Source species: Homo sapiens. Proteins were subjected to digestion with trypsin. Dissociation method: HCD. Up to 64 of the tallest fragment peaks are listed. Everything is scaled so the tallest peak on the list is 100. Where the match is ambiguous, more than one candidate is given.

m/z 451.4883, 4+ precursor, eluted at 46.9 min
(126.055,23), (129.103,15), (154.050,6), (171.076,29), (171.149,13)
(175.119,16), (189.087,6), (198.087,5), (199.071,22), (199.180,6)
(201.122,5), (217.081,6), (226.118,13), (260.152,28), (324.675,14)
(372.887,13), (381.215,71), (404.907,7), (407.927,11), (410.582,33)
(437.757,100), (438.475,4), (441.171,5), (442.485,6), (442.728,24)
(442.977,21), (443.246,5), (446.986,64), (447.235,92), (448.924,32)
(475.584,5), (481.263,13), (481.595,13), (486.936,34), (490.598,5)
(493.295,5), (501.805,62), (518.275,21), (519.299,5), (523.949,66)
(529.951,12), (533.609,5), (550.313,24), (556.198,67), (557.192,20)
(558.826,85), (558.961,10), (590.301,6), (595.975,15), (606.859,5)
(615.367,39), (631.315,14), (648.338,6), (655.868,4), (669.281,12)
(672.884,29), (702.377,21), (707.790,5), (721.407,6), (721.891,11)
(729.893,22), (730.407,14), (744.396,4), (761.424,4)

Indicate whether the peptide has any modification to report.
No, none.

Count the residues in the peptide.
15 residues long.

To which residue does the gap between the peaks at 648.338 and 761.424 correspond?
gap=113.086; residue=leucine or isoleucine (L/I); residue mass=113.084

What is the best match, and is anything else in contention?
QSENDLNKLLESTRR [0.99]

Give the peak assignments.
y7++: 437.757
precursor-NH3++++: 447.235
y9++: 558.826
y6++: 381.215
b5-H2O+: 556.198
precursor-H2O++++: 446.986
y8++: 501.805
y10++: 615.367
y12+++: 486.936
y10+++: 410.582
y11+++: 448.924
internal ST-H2O: 171.076
y11++: 672.884
y4++: 260.152
y9-NH3++: 550.313
b2-NH3+: 199.071
y1+: 175.119
y5++: 324.675
y5-NH3+: 631.315
y9+++: 372.887
y13+++: 529.951
b6-H2O+: 669.281
y14+++: 558.961
internal SE: 217.081
internal ST: 189.087
y5+: 648.338
b2-H2O+: 198.087
y10-NH3++: 606.859
y4+: 519.299
b4-H2O+: 441.171
y8-NH3++: 493.295
internal LLES: 443.246
y6-NH3+: 744.396
y6+: 761.424

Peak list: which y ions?
y1, y4, y5, y6, y7, y8, y9, y10, y11, y12, y13 and y14.

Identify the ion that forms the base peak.
Ion: y7++. m/z: 437.757. Corresponds to the last 7 residues (LLESTRR), charge 2+.